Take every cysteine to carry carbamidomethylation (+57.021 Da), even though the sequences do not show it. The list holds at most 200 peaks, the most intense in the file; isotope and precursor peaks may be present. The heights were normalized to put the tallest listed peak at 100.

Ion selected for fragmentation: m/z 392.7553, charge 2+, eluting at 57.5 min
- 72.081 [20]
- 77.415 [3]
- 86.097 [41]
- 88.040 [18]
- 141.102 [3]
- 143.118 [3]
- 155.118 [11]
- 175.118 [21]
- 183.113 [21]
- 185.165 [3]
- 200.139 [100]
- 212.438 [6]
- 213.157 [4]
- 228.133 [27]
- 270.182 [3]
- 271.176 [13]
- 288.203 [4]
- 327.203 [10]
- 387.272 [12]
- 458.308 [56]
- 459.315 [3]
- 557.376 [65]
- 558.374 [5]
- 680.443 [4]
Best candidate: NLVAVLR
Confidence: 0.85
Alternatives: NIVAVLR (confidence 0.10)
These differ only by I and L, which have the same mass.
Modified residues: none | Calculated mass: 783.4967 Da | Error: -0.8 ppm | Share of listed intensity explained: 85% | Cleavages seen: 5 of 6 | Measured neutral mass: 783.496 Da | Order taken from the database: N1-L2
Interpreted peaks for the leading candidate: imm(V) (72.081), imm(L/I) (86.097), y1 (175.118), LV-CO internal (185.165), a2 (200.139), LV internal (213.157), b2 (228.133), VAV internal (270.182), y2-NH3 (271.176), y2 (288.203), b3 (327.203), y3 (387.272), y4 (458.308), y4+i (459.315), y5 (557.376), y5+i (558.374)

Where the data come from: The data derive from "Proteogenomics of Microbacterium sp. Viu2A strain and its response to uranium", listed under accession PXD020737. The sample was sourced from Microbacterium sp. The sample: strain: Viu2A. Enzyme used for proteolysis: trypsin. Acquisition was done on Q Exactive HF.